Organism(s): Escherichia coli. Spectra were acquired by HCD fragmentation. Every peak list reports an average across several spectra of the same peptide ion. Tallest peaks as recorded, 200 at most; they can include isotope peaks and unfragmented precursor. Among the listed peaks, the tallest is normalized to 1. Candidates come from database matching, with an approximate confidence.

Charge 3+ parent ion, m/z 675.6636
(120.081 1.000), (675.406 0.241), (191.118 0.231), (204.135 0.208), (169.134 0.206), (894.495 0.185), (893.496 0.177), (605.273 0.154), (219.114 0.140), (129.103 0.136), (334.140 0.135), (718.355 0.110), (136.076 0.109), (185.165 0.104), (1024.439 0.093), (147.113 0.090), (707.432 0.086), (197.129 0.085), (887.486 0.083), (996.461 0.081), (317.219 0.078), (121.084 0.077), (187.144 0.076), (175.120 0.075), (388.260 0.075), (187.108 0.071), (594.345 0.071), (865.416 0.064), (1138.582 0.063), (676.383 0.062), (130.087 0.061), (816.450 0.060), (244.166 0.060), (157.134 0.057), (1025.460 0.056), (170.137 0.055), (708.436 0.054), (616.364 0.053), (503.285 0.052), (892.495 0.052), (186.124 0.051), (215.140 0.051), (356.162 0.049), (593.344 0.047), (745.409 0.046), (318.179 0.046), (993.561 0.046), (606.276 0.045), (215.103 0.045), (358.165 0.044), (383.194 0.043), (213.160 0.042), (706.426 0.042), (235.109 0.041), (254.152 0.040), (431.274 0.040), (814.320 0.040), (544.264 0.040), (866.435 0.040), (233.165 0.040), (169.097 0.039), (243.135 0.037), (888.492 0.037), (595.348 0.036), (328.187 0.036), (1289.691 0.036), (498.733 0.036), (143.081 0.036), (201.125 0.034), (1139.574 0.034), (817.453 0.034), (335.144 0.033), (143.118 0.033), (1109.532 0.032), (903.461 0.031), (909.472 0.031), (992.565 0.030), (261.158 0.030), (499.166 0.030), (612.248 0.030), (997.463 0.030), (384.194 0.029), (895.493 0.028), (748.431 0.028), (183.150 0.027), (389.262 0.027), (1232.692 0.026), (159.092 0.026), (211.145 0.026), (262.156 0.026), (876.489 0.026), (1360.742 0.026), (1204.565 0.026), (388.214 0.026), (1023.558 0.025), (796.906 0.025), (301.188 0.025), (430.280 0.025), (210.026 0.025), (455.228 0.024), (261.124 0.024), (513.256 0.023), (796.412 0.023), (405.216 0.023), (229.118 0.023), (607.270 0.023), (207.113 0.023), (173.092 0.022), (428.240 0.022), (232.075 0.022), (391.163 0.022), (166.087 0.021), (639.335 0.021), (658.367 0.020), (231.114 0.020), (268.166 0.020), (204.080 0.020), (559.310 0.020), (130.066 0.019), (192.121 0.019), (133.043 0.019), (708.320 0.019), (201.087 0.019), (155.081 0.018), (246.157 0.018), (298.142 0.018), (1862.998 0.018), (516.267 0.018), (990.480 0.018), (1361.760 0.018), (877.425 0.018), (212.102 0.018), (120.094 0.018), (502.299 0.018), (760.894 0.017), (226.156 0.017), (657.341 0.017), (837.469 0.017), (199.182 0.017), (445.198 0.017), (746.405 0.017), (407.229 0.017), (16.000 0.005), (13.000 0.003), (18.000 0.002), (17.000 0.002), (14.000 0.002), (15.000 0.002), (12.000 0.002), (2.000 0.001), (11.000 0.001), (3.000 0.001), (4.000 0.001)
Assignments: 147.113 -> y1 | 204.135 -> y2 | 317.219 -> y3 | 388.260 -> y4 | 503.285 -> y5 | 616.364 -> y6 | 745.409 -> y7 | 816.450 -> y8 | 887.486 -> y9 | 219.114 -> b2 | 334.140 -> b3 | 129.103 -> y1-H2O | 130.087 -> y1-NH3 | 186.124 -> y2-H2O | 187.108 -> y2-NH3 | 191.118 -> a2 | 268.166 -> int. GPL | 358.165 -> int. ELD | 595.348 -> int. PLLAAE | 120.081 -> immonium F | 121.084 -> immonium F isotope | 192.121 -> a2 isotope | 335.144 -> b3 isotope | 389.262 -> y4 isotope | 746.405 -> y7 isotope | 817.453 -> y8 isotope | 888.492 -> y9 isotope
What it could be: {"FADVAC[Phospho]AGPLLAAELDALGK": "confident"}
Modifications: phosphorylation on C6; Calculated monoisotopic mass: 2023.9690 Da; Share of listed intensity explained: 37%; From protein: Phosphoglycerate kinase (pgk, P0A799); Taxon: Escherichia coli; Residues the ladder does not order: F1-A2, V4-L11